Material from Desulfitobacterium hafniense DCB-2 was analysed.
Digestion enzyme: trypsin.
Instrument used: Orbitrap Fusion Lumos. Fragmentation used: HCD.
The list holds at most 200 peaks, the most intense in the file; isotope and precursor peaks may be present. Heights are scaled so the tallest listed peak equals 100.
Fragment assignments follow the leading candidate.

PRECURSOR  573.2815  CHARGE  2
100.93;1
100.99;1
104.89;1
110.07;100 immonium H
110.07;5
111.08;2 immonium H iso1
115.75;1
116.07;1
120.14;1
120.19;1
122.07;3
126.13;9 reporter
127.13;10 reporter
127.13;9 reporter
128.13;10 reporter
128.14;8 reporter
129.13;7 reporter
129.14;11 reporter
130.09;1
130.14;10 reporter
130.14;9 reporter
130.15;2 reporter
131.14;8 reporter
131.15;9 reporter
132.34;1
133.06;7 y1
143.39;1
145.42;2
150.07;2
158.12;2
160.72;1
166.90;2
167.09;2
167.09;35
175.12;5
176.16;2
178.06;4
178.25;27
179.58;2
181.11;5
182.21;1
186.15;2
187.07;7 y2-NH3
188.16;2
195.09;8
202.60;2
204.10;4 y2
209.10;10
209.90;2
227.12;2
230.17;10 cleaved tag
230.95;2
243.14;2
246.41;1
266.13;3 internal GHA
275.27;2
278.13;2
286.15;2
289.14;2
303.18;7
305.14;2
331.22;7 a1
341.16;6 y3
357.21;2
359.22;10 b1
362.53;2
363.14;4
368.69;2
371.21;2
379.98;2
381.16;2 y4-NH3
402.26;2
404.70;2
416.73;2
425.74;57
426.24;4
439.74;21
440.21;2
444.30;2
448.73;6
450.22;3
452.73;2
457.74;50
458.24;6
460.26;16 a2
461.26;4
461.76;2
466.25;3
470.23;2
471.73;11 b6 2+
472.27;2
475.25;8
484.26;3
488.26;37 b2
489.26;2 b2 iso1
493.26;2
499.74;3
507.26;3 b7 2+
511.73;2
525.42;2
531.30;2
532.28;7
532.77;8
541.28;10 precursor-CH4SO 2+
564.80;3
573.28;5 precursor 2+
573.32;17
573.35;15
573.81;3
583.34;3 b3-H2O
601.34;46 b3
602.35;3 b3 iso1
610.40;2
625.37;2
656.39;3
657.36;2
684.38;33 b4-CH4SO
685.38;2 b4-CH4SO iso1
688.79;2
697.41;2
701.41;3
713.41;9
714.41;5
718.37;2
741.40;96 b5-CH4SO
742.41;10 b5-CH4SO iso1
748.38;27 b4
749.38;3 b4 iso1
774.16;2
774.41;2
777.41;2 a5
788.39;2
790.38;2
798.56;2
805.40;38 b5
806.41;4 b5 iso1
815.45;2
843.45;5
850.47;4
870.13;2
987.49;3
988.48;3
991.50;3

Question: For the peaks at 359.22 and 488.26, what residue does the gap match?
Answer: A gap of 129.04 fits glutamate (E), residue mass 129.04.

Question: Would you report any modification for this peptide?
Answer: Yes, the peptide has a TMT 6/10/11-plex tag on the N-terminus and oxidation on M4.

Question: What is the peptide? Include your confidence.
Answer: (tmt)-EELM(ox)GHAN
Conf.: near certain, 99%

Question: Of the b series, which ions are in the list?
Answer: b1, b2, b3, b4, b5, b6 and b7.

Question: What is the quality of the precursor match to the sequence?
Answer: We calculate m/z 573.2766, so the error is +8.6 ppm.

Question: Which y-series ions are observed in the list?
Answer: y1, y2 and y3.